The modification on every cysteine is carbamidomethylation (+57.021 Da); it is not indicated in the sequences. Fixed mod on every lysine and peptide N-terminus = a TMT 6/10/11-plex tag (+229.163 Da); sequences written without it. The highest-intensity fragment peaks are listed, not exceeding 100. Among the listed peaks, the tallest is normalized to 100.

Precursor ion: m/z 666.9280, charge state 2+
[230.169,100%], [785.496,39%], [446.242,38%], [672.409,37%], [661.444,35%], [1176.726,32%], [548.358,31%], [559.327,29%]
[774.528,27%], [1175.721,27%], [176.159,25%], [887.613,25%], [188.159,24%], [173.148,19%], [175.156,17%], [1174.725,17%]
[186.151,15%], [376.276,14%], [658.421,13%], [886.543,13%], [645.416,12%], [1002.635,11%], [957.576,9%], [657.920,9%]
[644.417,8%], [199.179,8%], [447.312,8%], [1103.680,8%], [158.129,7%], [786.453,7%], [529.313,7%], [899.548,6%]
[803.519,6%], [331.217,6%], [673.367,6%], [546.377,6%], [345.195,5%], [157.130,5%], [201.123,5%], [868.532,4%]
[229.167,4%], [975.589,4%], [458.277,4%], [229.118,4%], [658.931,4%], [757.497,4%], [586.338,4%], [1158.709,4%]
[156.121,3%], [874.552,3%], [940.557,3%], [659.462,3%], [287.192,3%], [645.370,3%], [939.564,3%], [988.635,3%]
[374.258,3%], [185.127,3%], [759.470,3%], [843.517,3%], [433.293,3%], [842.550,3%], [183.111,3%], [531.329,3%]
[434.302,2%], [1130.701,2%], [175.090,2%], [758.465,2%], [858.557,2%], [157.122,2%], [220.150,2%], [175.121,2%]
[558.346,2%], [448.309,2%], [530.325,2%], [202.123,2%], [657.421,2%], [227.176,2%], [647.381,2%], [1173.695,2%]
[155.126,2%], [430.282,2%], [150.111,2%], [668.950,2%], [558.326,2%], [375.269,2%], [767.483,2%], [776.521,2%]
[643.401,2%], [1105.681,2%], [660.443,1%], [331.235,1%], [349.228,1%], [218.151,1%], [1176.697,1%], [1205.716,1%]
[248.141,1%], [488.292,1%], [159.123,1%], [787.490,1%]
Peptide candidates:
1. TDLLITAK (confidence 99%)
PTMs: only the fixed ones
Mass error: -1.2 ppm
Intensity explained: 56%
Cleavages seen: 7 of 7
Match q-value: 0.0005
Measured neutral mass: 1331.841 Da
Order taken from the database: none
Peak labels:
376.276	y1
447.312	y2
548.358	y3
661.444	y4
774.528	y5
887.613	y6
1002.635	y7
331.217	b1
446.242	b2
559.327	b3
672.409	b4
785.496	b5
886.543	b6
957.576	b7
430.282	y2-NH3
644.417	y4-NH3
757.497	y5-NH3
767.483	b5-H2O
868.532	b6-H2O
939.564	b7-H2O
531.329	a3
657.920	p-H2O++
658.421	p-NH3++
199.179	int(LL-CO)
201.123	int(DL-CO)
227.176	int(LL)
229.118	int(DL)
230.169	whole tag

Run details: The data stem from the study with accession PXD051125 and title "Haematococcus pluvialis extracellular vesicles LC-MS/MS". Enzyme used for proteolysis: trypsin.